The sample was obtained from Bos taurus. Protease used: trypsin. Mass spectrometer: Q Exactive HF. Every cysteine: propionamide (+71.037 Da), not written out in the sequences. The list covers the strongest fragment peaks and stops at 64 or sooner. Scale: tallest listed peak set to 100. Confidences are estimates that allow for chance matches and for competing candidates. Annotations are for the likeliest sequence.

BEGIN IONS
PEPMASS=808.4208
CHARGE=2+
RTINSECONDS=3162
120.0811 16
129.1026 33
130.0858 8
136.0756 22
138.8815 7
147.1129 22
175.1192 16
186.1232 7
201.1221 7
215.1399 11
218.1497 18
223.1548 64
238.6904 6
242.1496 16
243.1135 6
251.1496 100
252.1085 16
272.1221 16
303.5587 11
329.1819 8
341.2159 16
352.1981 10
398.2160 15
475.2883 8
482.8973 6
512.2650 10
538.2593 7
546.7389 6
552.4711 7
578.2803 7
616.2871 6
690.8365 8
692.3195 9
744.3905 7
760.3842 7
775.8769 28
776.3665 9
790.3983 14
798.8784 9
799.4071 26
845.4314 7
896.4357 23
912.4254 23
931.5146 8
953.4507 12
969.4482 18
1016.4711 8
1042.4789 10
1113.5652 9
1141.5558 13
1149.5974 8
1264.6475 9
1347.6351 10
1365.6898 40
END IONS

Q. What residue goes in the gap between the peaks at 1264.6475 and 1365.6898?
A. Between the peaks lies a gap of 101.0423, matching threonine (T), for which the residue mass is 101.0477.

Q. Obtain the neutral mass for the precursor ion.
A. M = (m/z − 1.00728) × 2 = 1614.827 Da.

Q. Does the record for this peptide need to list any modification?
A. No, there is none to report.

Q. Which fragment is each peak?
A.
  251.1496 b2
  223.1548 a2
  1365.6898 y12
  129.1026 y1-18
  799.4071 parent-18(2+)
  147.1129 y1
  218.1497 y2
  120.0811 Imm-F
  1141.5558 b10
  215.1399 LT internal
  352.1981 b3
  1042.4789 b9
  1264.6475 y11
  1113.5652 a10
  329.1819 y3-18
  690.8365 b12-18(2+)
  931.5146 y8
  475.2883 y4
  1149.5974 y10
  130.0858 y1-17
  201.1221 y2-17
  538.2593 b5

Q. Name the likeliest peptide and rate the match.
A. HLTDAFLDEVKEAK (0.99)

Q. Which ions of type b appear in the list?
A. b2, b3, b5, b9 and b10.